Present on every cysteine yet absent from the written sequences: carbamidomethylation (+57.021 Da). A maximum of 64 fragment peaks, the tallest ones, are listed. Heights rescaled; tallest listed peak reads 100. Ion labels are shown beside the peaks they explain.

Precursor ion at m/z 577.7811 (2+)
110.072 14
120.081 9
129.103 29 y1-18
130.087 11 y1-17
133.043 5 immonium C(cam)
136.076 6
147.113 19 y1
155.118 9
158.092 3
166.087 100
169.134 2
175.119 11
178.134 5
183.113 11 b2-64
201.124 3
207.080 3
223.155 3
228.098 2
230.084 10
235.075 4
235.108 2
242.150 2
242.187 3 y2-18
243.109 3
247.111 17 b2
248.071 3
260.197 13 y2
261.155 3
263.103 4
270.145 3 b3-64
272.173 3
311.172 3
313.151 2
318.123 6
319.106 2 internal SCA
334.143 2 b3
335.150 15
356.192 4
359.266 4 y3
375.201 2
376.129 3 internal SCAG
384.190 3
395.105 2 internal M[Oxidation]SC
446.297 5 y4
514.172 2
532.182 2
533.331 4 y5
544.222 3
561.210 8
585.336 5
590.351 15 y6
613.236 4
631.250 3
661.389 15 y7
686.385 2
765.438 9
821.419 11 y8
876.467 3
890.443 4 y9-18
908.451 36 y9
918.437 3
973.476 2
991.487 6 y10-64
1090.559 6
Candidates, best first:
  VM[Oxidation]SCAGSSVLK 99%
Modified residues: oxidation on M2
Error: +0.4 ppm
Cleavages seen: 9 of 10

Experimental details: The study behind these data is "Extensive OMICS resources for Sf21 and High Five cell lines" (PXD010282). Species in the dataset: Spodoptera frugiperda and Trichoplusia ni. Conditions of this sample: strain: Sf21; material: cells; extract: tryptic peptides, high pH reversed-phase prefractionated; method: MaxQuant Andromeda peak list, HCD FTMS. Proteolysis was carried out with trypsin. Multiply charged fragments may be listed at their singly charged m/z, since the data were charge-deconvoluted.